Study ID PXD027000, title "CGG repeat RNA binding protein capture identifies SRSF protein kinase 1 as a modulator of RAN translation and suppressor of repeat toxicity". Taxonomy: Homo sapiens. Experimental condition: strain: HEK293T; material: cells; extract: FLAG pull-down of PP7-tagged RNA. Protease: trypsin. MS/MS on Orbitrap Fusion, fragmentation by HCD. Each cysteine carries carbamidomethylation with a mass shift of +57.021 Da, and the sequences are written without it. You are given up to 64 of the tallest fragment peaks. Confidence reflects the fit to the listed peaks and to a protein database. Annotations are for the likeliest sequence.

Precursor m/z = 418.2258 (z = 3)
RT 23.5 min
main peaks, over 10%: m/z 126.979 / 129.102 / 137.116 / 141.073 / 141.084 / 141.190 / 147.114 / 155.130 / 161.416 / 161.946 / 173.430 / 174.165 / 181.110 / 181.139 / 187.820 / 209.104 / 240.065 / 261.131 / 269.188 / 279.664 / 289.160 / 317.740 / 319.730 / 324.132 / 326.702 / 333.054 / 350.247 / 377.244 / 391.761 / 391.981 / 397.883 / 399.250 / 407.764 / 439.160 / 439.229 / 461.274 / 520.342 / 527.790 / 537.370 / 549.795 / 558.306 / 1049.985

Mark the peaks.
181.139,y1 +R[+6.0201]
537.370,y4 +PPR[+6.0201]
269.188,y4 2+
350.247,y5 2+ +R[+6.0201]
407.764,y6 2+ +D
558.306,y9 2+ +ADD
209.104,b2 +HA
324.132,b3 +D
439.160,b4 +D
520.342,y4-NH3
399.250,y6-NH3 2+
549.795,y9-NH3 2+
181.110,a2

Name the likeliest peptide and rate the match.
HADDDR[+6.0201]PPR[+6.0201]R[+6.0201]
Assignment confidence: almost certain, 99%

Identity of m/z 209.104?
The peak at m/z 209.104 comes from b2, that is, the first 2 residues (HA), charge 1+.

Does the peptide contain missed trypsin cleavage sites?
No missed cleavages.

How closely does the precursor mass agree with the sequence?
We calculate m/z 418.2262, so the error is -0.9 ppm.

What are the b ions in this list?
b2, b3 and b4.